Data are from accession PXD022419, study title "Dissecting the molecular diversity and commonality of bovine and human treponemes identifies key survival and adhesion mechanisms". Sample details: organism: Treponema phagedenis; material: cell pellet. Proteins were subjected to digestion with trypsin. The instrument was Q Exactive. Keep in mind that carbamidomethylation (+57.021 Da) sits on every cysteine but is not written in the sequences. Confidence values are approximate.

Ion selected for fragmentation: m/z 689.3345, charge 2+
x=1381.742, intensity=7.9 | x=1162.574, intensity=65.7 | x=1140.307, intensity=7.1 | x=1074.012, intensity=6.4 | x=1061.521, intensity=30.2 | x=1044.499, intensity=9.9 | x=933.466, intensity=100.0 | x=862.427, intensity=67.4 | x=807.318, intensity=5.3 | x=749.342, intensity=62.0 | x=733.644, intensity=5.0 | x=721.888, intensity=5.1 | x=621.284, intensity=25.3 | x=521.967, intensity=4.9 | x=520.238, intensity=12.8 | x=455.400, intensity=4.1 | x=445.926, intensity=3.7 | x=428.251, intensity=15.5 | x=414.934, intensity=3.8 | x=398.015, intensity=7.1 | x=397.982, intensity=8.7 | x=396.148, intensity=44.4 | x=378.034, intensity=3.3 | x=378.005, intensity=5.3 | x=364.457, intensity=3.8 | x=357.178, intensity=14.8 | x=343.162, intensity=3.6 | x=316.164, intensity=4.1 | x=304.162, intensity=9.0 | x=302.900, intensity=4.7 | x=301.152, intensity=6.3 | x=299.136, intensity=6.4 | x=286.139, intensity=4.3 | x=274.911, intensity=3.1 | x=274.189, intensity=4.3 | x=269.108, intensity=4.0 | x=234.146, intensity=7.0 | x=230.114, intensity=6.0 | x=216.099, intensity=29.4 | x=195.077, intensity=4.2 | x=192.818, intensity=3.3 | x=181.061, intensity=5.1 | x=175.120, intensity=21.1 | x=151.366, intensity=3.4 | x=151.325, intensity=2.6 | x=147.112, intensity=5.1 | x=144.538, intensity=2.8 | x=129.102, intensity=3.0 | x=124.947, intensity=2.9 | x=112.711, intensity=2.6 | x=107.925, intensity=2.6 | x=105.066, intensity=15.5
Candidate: SQTQAIQTSEER - 0.99
Modified residues: none; Theoretical neutral mass: 1376.6532 Da; Precursor mass error: +0.9 ppm; Share of listed intensity explained: 65%; Observed mass: 1376.654 Da; Residues the ladder does not order: S1-Q2, S9-E10
Identified fragments: y1 = 175.120; y2 = 304.162; y4 = 520.238; y5 = 621.284; y6 = 749.342; y7 = 862.427; y8 = 933.466; y9 = 1061.521; y10 = 1162.574; b2 = 216.099; y9-NH3 = 1044.499; b3-H2O = 299.136; internal QT = 230.114; internal TQA = 301.152